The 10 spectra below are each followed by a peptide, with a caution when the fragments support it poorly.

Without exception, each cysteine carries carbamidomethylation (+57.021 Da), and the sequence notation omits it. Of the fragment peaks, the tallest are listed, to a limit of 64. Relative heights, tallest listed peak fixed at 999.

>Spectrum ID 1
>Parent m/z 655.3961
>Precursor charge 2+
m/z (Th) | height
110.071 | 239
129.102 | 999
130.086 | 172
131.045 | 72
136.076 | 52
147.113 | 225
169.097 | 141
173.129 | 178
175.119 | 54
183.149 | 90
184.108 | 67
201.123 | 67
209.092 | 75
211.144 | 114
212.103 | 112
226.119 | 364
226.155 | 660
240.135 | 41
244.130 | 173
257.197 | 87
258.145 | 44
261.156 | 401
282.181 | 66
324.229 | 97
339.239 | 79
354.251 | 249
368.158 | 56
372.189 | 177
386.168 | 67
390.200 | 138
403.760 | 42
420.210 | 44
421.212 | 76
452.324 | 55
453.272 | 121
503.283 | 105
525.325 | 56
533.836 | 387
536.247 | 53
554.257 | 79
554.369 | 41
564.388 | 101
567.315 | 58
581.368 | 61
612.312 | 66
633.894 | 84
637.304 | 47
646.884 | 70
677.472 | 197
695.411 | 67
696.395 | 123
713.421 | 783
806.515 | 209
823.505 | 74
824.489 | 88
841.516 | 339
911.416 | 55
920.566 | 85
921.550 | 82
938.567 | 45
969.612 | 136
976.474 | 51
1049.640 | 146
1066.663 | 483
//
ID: [Acetyl]-SLPKKPIIENK selected as M+1 (0.90)
Theoretical neutral mass: 1307.7813 Da | Explained intensity: 74%
Ions assigned: 129.102 = y1-H2O, 130.086 = y1-NH3, 147.113 = y1, 183.149 = internal LP-CO, 211.144 = internal LP, 226.155 = internal PK, 244.130 = y2-NH3, 257.197 = internal KK, 261.156 = y2, 324.229 = internal PII, 339.239 = internal LPK, 354.251 = internal PKK, 372.189 = y3-H2O, 390.200 = y3, 403.760 = b7++, 452.324 = internal KPII, 453.272 = internal PIIE, 503.283 = y4, 525.325 = y9-NH3++, 533.836 = y9++, 564.388 = internal PKKPI, 567.315 = internal PIIEN, 581.368 = y10-H2O++, 677.472 = internal PKKPII, 695.411 = y6-H2O, 696.395 = y6-NH3, 713.421 = y6, 806.515 = b7, 823.505 = y7-H2O, 824.489 = y7-NH3, 841.516 = y7, 969.612 = y8, 1049.640 = y9-NH3, 1066.663 = y9

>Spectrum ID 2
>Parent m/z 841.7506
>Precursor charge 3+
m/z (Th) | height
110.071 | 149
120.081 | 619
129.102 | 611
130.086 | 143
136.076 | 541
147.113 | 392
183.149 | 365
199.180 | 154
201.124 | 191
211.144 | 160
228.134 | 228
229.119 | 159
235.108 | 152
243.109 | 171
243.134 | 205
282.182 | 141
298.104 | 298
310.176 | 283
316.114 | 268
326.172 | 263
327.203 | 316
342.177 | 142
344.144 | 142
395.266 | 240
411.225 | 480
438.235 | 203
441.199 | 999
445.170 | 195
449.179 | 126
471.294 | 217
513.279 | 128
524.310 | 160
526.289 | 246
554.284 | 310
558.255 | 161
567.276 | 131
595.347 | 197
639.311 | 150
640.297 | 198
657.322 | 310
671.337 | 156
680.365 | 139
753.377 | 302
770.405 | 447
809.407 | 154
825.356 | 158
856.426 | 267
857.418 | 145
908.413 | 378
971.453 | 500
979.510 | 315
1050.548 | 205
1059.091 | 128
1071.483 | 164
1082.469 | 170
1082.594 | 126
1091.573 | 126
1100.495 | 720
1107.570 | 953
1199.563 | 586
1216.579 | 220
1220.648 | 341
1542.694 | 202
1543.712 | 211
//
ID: VNQSDLIPIDDIVEDTCAITYK selected as M+1 (0.99)
Theoretical neutral mass: 2521.2258 Da | Explained intensity: 50%
Ions assigned: 129.102 = y1-H2O, 130.086 = y1-NH3, 136.076 = imm Y, 147.113 = y1, 310.176 = y2, 326.172 = internal PID, 342.177 = b3, 344.144 = internal IDD, 411.225 = y3, 441.199 = internal PIDD, 445.170 = internal NQSD, 524.310 = y4, 554.284 = internal PIDDI, 595.347 = y5, 639.311 = b6-H2O, 640.297 = b6-NH3, 657.322 = b6, 753.377 = b7-NH3, 770.405 = b7, 856.426 = y7, 857.418 = y7 iso1, 971.453 = y8, 1100.495 = y9, 1199.563 = y10, 1542.694 = y13, 1543.712 = y13 iso1

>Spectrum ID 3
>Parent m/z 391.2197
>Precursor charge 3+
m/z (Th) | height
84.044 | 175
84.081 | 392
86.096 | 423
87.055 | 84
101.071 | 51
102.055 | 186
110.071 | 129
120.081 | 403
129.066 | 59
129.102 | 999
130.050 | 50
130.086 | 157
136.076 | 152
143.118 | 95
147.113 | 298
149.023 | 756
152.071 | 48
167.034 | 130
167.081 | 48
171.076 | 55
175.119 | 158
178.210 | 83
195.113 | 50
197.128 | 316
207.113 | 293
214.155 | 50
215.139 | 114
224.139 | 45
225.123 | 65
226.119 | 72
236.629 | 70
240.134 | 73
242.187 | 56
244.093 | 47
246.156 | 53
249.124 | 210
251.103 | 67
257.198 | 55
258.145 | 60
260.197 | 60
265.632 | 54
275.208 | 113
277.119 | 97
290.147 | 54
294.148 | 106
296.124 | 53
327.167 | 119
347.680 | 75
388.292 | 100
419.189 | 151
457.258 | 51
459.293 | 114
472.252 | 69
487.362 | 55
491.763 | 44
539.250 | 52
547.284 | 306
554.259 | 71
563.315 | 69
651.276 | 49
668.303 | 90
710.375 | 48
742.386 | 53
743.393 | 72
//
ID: none found

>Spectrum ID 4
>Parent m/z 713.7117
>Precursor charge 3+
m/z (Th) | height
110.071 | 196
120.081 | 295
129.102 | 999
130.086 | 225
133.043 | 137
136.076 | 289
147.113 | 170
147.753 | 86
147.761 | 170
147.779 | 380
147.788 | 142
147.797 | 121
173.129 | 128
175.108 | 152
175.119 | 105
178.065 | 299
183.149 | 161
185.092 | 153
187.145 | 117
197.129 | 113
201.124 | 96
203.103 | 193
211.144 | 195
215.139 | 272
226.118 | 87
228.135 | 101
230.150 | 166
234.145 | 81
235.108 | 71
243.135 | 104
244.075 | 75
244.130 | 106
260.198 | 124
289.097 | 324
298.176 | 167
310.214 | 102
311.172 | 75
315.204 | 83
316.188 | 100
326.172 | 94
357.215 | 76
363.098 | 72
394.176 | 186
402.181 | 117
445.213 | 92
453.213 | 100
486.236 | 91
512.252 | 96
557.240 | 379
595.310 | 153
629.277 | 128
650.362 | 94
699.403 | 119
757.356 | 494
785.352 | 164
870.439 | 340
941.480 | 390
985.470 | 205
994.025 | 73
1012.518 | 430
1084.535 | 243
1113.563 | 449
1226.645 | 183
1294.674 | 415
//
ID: none found

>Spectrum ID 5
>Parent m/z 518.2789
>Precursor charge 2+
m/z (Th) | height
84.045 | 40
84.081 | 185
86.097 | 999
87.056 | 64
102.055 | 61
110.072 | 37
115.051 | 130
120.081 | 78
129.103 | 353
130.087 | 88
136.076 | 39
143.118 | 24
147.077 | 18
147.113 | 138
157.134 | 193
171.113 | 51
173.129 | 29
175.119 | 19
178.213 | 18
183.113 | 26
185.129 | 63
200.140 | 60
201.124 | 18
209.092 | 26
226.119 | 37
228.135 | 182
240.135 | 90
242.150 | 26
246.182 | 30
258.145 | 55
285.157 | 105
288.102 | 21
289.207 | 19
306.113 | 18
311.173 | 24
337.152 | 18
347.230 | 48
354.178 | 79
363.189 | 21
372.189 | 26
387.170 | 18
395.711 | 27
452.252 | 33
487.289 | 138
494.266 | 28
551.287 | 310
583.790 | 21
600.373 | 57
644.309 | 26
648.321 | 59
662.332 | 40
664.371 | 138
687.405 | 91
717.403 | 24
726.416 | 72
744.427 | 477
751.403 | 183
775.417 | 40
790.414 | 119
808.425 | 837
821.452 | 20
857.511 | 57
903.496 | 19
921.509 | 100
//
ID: [Acetyl]-AIGSIGM[Oxidation]TVK selected as M+1 (0.90)
Theoretical neutral mass: 1033.5478 Da | Explained intensity: 74%
Ions assigned: 84.081 = imm K-NH3, 86.097 = imm L/I, 129.103 = y1-H2O, 130.087 = y1-NH3, 143.118 = internal IG-CO, 147.113 = y1, 171.113 = internal IG, 173.129 = internal SI-CO, 183.113 = internal SI-H2O, 201.124 = internal SI, 240.135 = internal IGS-H2O, 246.182 = y2, 258.145 = internal IGS, 288.102 = internal GM[Oxidation]T-H2O, 306.113 = internal GM[Oxidation]T, 347.230 = y3, 395.711 = y8-H2O++, 452.252 = y9-H2O++, 487.289 = y5-CH4SO, 494.266 = y4, 551.287 = y5, 600.373 = y6-CH4SO, 664.371 = y6, 687.405 = y7-CH4SO, 744.427 = y8-CH4SO, 751.403 = y7, 790.414 = y8-H2O, 808.425 = y8, 857.511 = y9-CH4SO, 903.496 = y9-H2O, 921.509 = y9

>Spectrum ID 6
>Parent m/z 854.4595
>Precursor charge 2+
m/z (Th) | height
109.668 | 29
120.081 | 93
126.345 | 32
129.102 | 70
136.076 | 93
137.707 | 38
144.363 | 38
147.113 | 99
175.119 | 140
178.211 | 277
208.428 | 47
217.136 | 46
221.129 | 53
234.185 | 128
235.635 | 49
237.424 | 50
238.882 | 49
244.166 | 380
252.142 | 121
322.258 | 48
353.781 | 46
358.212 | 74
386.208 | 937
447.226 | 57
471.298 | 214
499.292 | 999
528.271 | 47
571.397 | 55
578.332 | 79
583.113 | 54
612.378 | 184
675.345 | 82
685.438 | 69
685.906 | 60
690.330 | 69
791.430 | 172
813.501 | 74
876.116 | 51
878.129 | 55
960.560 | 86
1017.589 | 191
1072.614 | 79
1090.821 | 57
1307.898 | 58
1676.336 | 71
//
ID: unassigned

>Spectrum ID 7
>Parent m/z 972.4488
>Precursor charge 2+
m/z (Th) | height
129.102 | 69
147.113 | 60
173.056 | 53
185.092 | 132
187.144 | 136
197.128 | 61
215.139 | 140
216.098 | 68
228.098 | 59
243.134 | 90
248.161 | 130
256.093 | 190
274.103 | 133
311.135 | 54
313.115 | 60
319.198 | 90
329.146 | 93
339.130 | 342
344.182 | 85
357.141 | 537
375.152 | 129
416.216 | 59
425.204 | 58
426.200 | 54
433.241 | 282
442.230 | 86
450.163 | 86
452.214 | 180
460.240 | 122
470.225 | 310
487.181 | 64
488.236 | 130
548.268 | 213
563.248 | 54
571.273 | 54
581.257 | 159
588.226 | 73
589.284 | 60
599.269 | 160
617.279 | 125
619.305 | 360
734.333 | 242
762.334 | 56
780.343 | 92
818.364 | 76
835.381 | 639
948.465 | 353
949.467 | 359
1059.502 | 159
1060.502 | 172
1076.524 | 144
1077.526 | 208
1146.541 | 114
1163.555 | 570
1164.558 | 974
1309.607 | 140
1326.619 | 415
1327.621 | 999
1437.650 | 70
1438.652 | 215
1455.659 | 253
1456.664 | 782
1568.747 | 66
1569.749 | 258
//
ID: N[Deamidated]GTTLEYSQITDADNATK selected as M+1 (0.99)
Theoretical neutral mass: 1941.8803 Da | Explained intensity: 85%
Ions assigned: 129.102 = y1-H2O, 147.113 = y1, 173.056 = b2, 187.144 = internal TL-CO, 197.128 = internal TL-H2O, 215.139 = internal TL, 216.098 = internal SQ, 243.134 = internal LE, 248.161 = y2, 256.093 = b3-H2O, 274.103 = b3, 319.198 = y3, 344.182 = internal TLE, 357.141 = b4-H2O, 375.152 = b4, 416.216 = y4-NH3, 433.241 = y4, 460.240 = a5, 470.225 = b5-H2O, 488.236 = b5, 548.268 = y5, 589.284 = a6, 599.269 = b6-H2O, 617.279 = b6, 619.305 = y6, 734.333 = y7, 762.334 = b7-H2O, 780.343 = b7, 835.381 = y8, 948.465 = y9, 949.467 = y9 iso1, 1059.502 = y10-NH3, 1060.502 = y10-NH3 iso1, 1076.524 = y10, 1077.526 = y10 iso1, 1163.555 = y11, 1164.558 = y11 iso1, 1326.619 = y12, 1327.621 = y12 iso1, 1437.650 = y13-H2O, 1438.652 = y13-H2O iso1, 1455.659 = y13, 1456.664 = y13 iso1, 1568.747 = y14, 1569.749 = y14 iso1

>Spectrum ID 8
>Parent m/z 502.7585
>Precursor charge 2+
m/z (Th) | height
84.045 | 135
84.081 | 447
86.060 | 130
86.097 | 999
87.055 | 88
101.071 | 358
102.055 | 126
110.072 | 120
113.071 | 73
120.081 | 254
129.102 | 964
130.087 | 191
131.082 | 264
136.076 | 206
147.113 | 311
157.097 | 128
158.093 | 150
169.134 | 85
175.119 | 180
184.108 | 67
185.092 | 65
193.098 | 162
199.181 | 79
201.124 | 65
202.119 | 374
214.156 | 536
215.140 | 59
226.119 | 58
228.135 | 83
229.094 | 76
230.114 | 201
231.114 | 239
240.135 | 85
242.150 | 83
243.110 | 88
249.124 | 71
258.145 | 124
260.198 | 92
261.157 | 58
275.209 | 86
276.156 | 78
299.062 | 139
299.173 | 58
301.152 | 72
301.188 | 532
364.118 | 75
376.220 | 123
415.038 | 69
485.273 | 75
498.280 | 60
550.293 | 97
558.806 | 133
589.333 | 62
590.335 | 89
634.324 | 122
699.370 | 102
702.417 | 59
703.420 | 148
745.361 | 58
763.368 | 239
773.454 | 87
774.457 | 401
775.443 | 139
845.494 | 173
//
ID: none found

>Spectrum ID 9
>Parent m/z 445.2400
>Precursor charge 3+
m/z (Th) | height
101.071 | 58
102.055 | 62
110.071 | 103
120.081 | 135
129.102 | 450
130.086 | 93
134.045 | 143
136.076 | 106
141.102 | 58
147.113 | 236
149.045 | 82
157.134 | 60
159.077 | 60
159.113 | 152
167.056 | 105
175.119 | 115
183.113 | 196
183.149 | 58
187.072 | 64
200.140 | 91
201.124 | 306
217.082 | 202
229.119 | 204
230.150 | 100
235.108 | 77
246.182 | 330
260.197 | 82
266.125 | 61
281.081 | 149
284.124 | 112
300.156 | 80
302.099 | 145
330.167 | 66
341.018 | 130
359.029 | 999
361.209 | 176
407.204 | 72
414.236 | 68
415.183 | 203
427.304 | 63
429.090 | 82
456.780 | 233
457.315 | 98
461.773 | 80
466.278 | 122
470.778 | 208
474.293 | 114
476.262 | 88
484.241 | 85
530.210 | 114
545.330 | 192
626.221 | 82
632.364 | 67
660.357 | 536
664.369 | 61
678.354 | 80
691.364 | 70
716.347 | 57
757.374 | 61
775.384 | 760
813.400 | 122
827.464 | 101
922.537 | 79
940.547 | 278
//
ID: none found

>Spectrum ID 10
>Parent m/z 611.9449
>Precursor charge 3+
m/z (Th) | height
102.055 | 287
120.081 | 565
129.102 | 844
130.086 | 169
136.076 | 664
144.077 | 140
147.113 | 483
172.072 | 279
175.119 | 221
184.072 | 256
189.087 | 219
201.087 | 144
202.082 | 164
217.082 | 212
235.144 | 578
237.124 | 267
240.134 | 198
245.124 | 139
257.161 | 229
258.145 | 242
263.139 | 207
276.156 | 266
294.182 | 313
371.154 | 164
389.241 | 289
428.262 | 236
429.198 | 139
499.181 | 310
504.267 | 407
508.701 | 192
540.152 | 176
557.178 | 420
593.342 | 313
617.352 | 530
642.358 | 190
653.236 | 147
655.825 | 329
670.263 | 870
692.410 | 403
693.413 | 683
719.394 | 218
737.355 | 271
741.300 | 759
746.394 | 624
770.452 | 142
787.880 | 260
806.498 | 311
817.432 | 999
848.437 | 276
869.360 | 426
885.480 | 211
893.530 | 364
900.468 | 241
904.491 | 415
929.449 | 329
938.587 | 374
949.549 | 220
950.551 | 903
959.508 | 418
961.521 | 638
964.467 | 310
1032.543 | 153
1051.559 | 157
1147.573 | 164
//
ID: [Acetyl]-N[Deamidated]M[Oxidation]HDLAQM[Oxidation]AEIDLEK selected as M+1 (0.90)
Theoretical neutral mass: 1831.7968 Da | Explained intensity: 41%
Ions assigned: 102.055 = imm E, 129.102 = y1-H2O, 130.086 = y1-NH3, 147.113 = y1, 258.145 = y2-H2O, 276.156 = y2, 371.154 = b6++, 389.241 = y3, 429.198 = internal AEID, 504.267 = y4, 508.701 = b8++, 540.152 = b4-NH3, 557.178 = b4, 617.352 = y5, 653.236 = b5-NH3, 670.263 = b5, 741.300 = b6, 746.394 = y6, 817.432 = y7, 869.360 = b7, 900.468 = y8-CH4SO, 964.467 = y8

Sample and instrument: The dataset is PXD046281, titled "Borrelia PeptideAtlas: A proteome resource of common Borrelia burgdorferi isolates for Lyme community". Taxonomy: Borreliella burgdorferi. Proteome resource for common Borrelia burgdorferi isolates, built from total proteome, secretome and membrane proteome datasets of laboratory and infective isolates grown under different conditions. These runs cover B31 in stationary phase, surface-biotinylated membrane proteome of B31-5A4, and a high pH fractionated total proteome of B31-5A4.